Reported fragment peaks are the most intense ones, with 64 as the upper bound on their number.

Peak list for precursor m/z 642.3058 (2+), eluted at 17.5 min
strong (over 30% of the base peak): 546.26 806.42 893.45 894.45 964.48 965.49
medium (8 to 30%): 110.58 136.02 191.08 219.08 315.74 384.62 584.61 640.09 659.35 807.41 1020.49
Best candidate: ATM[Oxidation]ASFIENQR (prob. 99%)
Monoisotopic mass: 1282.5976 Da
Precursor mass error: -0.4 ppm
Bond coverage: 5 of 10
Source protein: Cytochrome C assembly protein (CD630_30100, Q184J9)
Measured neutral mass: 1282.597 Da
Order taken from the database: A1-M3, E8-R11
Peak annotations:
ion	m/z
y4	546.26
y5	659.35
y6	806.42
y7	893.45
y8	964.48
internal M[Oxidation]A-CO	191.08
internal M[Oxidation]A	219.08
y8+i	965.49

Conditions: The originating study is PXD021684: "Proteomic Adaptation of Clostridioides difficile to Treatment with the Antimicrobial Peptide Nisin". Biological source: Clostridioides difficile 630. Sample details: strain: 630Δerm; genotype: wild type; material: cells; medium: brain heart infusion; treatment: none (control, before nisin); time: 0 min; extract: membrane fraction; method: Q Exactive, top10 DDA. For digestion, trypsin was used. MS2 fragmentation method: HCD.